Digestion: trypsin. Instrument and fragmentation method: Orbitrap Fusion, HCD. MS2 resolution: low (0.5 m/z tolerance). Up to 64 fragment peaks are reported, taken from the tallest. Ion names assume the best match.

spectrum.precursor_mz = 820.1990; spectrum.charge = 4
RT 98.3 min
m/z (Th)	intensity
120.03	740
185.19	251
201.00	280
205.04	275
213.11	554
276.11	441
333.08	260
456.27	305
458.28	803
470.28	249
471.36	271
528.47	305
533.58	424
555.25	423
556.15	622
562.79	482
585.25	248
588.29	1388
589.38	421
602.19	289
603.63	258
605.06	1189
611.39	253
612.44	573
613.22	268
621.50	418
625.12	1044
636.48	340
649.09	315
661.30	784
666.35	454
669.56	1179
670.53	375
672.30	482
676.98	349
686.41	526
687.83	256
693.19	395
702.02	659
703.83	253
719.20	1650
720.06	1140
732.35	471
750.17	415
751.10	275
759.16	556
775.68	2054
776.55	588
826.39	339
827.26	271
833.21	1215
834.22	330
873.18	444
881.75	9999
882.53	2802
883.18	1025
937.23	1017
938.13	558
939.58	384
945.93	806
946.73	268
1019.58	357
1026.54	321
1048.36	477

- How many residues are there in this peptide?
  Its length is 31 residues.

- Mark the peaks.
  458.28  y4
686.41  y6
605.06  y11++
669.56  y12++
719.20  y13++
775.68  y14++
833.21  y15++
881.75  y16++
588.29  y16+++
945.93  y17++
201.00  b2
471.36  b4
826.39  b8
939.58  b9
120.03  immonium F

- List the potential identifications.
  * VTNRGPSNLSGTGFQPDIVEVPGIRLDLVAR	99%

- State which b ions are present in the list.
  b2, b4, b8 and b9.